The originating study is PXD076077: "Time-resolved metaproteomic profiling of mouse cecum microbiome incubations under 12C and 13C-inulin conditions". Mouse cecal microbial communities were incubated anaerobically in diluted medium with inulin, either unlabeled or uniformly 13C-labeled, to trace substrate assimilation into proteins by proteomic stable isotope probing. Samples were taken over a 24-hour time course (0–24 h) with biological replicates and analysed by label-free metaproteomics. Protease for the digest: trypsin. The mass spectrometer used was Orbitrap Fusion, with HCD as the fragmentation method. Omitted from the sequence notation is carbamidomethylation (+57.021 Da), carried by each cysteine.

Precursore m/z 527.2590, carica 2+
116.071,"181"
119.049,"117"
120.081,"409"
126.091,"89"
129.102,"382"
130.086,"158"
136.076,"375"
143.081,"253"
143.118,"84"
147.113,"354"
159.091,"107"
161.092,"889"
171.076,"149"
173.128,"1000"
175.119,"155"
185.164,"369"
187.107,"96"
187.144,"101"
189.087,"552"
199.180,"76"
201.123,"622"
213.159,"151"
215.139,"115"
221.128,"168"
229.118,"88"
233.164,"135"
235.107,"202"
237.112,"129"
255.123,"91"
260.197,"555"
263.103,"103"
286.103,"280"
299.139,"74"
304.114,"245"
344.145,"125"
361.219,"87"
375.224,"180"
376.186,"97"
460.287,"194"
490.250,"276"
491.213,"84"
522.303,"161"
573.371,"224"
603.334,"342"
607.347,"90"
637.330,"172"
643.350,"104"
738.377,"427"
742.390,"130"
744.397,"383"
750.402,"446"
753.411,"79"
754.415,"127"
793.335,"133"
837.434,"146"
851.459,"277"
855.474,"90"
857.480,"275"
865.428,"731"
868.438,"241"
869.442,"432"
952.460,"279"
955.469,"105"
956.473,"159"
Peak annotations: y1 +K at 147.113, y2 +L at 260.197, y3 +D at 375.224, y4 +D at 490.250, y5 +L at 603.334, y6 +F at 750.402, y7 +D at 865.428, y8 +S at 952.460, b2 +TS at 189.087, b3 +D at 304.114, y1-H2O at 129.102, y1-NH3 at 130.086, b2-H2O at 171.076, b3-H2O at 286.103, a2 at 161.092, internal-LDD at 344.145, internal-DFL at 376.186, internal-DFLD at 491.213, Imm-F at 120.081
Candidate peptides:
* TSDFLDDLK (firm, 99%)
Modifications: none
Formula: C46H72N10O18
Calculated mass: 1052.5026 Da
Bonds covered: 8 of 8